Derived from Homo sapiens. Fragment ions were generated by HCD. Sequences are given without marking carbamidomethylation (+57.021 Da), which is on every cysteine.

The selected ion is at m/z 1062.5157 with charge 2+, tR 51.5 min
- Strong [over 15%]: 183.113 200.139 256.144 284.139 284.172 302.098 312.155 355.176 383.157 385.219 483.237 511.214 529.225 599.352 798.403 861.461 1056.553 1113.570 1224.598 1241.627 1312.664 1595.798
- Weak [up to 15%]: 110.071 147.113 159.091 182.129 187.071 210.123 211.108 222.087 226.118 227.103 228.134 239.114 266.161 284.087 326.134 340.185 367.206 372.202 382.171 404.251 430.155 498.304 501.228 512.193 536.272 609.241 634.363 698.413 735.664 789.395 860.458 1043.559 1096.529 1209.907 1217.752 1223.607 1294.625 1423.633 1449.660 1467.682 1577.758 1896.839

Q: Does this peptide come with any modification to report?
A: Negative.

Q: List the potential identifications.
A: QVDGEPWAQGPCTVTITHK (confidence 99%)

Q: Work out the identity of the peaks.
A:
110.071 → immonium H
147.113 → y1
159.091 → immonium W
187.071 → internal GE
200.139 → a2
210.123 → b2-18
211.108 → b2-17
227.103 → internal EP
228.134 → b2
239.114 → internal TH
256.144 → internal PW-28
266.161 → y2-18
284.087 → internal DGE-18
284.139 → internal PW
284.172 → y2
302.098 → internal DGE
326.134 → b3-17
355.176 → internal PWA
367.206 → y3-18
382.171 → b4-18
383.157 → b4-17
385.219 → y3
483.237 → internal PWAQ
498.304 → y4
501.228 → a5
511.214 → b5-18
512.193 → b5-17
529.225 → b5
599.352 → y5
698.413 → y6
789.395 → y14-18^2
798.403 → y14^2
1056.553 → y9
1113.570 → y10
1224.598 → y11-17
1241.627 → y11
1312.664 → y12
1595.798 → y14

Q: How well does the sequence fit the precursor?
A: theoretical_mz=1062.5126; error=+2.9 ppm.